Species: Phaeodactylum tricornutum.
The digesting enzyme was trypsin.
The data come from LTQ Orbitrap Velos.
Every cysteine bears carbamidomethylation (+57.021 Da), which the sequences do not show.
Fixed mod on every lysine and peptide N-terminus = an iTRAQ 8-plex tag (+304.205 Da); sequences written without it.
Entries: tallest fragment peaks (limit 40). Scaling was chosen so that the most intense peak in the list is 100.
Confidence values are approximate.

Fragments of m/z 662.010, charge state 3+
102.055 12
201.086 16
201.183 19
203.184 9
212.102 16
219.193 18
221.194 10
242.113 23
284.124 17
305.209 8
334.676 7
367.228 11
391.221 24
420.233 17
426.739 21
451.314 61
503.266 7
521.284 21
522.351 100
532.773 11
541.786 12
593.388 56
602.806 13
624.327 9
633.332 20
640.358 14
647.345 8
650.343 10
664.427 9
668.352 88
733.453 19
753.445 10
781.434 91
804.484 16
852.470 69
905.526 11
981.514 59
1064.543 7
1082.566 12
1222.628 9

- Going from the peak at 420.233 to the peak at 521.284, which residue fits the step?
  The step is 101.051; threonine (T) has residue mass 101.048 and matches it.

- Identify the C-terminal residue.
  Lysine [K].

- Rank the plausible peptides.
  DTFLAETAS[+79.9663]AAAK - confident

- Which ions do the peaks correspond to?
  102.055 [immonium E], 201.086 [int. AE], 305.209 [tag ion], 367.228 [y5-98^2], 420.233 [b1], 451.314 [y1], 521.284 [b2], 522.351 [y2], 593.388 [y3], 640.358 [a3], 650.343 [b3-18], 664.427 [y4], 668.352 [b3], 733.453 [y5-98], 781.434 [b4], 804.484 [y6-98], 852.470 [b5], 905.526 [y7-98], 981.514 [b6], 1064.543 [b7-18], 1082.566 [b7], 1222.628 [b9-98]